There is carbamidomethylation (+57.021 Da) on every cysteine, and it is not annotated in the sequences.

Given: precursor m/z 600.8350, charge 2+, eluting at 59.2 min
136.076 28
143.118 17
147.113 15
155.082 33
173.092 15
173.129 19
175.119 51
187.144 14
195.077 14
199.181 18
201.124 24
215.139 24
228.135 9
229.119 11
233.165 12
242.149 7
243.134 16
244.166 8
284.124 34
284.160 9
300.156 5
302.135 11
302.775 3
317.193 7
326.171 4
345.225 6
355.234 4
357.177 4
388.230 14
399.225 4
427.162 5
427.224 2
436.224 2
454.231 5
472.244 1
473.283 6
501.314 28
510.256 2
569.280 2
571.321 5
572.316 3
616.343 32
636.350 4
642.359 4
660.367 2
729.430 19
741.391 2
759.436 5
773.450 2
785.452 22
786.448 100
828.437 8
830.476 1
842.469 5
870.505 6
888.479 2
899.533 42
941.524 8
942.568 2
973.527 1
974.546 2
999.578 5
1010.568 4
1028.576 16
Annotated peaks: y_1 175.119, y_3 317.193, y_4 388.230, y_5 501.314, y_6 616.343, y_7 729.430, y_8 786.448, y_9 899.533, y_10 1028.576, b_2 173.092, b_3 302.135, b_5 472.244, y_10-H2O 1010.568, b_2-H2O 155.082, b_3-H2O 284.124, b_5-H2O 454.231, internal LD-CO 201.124, internal EL-CO 215.139, internal LD 229.119, internal EL 243.134, internal ELG 300.156, internal LGLD 399.225
Sequence: ATELGLDIAAAR
Estimated probability: 99%
Other candidates: nothing close
PTMs: none
Monoisotopic mass: 1199.6510 Da
Backbone bonds with an ion: 9 of 11
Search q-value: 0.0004
Neutral mass: 1199.655 Da
Order not shown by the fragments: A1-T2

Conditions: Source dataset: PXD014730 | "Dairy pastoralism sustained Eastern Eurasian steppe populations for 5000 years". Ancient dental calculus from individuals at archaeological sites in the Eastern Eurasian steppe was analysed by shotgun proteomics to detect dietary milk proteins. The aim was to date the onset of ruminant and horse dairying across about 5000 years. Conditions of this sample: organism: Homo sapiens (ancient); material: dental calculus; extract: demineralized, SP3 protein extraction. Cleavage enzyme: trypsin. Measured on Q Exactive.